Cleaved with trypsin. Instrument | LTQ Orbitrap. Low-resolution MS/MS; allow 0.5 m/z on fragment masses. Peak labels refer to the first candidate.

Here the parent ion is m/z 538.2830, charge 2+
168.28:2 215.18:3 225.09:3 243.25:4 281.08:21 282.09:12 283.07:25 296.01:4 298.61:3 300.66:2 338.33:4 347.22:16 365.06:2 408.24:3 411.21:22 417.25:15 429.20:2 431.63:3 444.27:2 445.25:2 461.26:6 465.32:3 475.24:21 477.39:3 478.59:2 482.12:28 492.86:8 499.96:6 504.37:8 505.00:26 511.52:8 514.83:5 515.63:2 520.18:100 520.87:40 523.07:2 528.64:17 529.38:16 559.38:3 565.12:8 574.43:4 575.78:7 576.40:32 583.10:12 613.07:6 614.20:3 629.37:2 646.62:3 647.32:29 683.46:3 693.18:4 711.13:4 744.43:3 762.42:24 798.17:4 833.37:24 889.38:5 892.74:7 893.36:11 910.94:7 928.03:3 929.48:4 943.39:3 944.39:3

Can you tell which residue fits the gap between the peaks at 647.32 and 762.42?
Delta = 115.10; match: aspartate (D) (residue mass 115.03).

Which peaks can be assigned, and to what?
347.22  y3 +SLK
475.24  y4 +Q
576.40  y5 +T
647.32  y6 +A
762.42  y7 +D
833.37  y8 +A
417.25  y8^2+
429.20  b4
559.38  y5-17
629.37  y6-18
744.43  y7-18
225.09  b2-18
411.21  b4-18
482.12  b5-18
215.18  a2
529.38  parent-18^2+

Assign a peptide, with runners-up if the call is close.
ELADATQSLK
How sure: very high, 99%

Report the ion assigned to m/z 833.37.
The peak at m/z 833.37 belongs to y8, i.e. the last 8 residues (ADATQSLK), charge 1+.

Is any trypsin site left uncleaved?
Count: 0.